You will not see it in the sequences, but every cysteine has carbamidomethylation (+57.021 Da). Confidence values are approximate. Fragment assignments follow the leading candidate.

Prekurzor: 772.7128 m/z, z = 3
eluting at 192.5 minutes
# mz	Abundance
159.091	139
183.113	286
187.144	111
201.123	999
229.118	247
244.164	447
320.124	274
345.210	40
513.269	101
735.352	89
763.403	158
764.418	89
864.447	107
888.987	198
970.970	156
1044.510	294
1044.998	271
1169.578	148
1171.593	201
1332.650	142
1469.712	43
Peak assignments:
a2	201.123
b2	229.118
y2	244.164
FGD internal	320.124
y3	345.210
y13++	735.352
y7	763.403
y8	864.447
y18++	970.970
y19++	1044.510
y11	1169.578
y12	1332.650
y13	1469.712
Shortlist:
- EVFGDVTVHYSAFTSSMLTPK (high, 90%)
Mass error: +0.9 ppm; Share of listed intensity explained: 69%; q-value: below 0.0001; Organism: Pseudomonas putida; Measured neutral mass: 2315.117 Da

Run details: Taxon: Pseudomonas putida KT2440. Sample details: strain: PaW85 (KT2440 isogenic); material: whole cells; genotype: wild type; medium: M9 glucose + casamino acids; time: mid-log phase. Protease: trypsin. The measurements were made on LTQ Orbitrap XL.